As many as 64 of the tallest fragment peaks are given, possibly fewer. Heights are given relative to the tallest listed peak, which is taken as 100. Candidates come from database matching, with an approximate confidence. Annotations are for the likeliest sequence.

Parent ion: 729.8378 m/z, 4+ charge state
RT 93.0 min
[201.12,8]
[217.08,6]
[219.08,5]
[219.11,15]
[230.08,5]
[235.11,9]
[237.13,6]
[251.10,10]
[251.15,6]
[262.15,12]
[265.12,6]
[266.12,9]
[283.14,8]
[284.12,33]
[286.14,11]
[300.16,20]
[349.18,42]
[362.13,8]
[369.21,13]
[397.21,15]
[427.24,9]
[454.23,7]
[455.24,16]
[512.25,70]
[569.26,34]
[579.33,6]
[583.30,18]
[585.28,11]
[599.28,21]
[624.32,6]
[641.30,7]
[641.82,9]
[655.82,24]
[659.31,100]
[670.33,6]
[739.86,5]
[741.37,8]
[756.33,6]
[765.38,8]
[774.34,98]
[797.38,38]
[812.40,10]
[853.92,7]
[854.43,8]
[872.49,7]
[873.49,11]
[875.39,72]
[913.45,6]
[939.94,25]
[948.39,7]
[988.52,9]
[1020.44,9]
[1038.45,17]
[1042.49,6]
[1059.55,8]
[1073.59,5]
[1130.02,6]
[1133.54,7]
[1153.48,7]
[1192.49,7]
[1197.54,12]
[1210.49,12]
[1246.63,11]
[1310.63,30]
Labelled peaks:
- y2 +SR, 262.15
- y3 +S, 349.18
- y4 +Y, 512.25
- y5 +F, 659.31
- y6 +D, 774.34
- y7 +T, 875.39
- y8 +Y, 1038.45
- y9 +D, 1153.48
- y10 +G, 1210.49
- b2 +AF, 219.11
- b4 +VH, 455.24
- b5 +Q, 583.30
- b6 +S, 670.33
- b7 +A, 741.37
- b8 +A, 812.40
- b9 +T, 913.45
- b11 +M(+15.99)H, 1197.54
- b11^2, 599.28
- b12 +L, 1310.63
- b12^2, 655.82
- b14^2 +PA, 739.86
- b15^2 +D, 797.38
- b16^2 +I, 853.92
- b18^2 +GD, 939.94
- y5-18, 641.30
- y6-18, 756.33
- y8-18, 1020.44
- y10-18, 1192.49
- b5-18^2, 283.14
- b11-64, 1133.54
- b12-64, 1246.63
- a4, 427.24
- internal TD, 217.08
- internal VH, 237.13
- internal YS, 251.10
- internal HL, 251.15
- internal YT, 265.12
- internal HQ, 266.12
- internal PAD, 284.12
- internal DIG, 286.14
- internal ADI, 300.16
- internal LPAD, 397.21
- internal PADIG, 454.23
- internal PADIGD, 569.26
Interpretation: AFVHQSAATM(+15.99)HLPADIGDYTDFYSSR
Match confidence: almost certain, 99%
Modifications: oxidation on M10
Calculated monoisotopic mass: 2915.3185 Da
Bond coverage: 20 of 25
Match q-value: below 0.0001
Protein: Fumarylacetoacetase (fah, A0A8C4GL82)

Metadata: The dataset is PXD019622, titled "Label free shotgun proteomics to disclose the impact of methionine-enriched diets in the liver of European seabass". Organism of origin: Dicentrarchus labrax. Conditions of this sample: material: liver; time: 85 days of feeding. The digestion used trypsin. MS instrument: Q Exactive.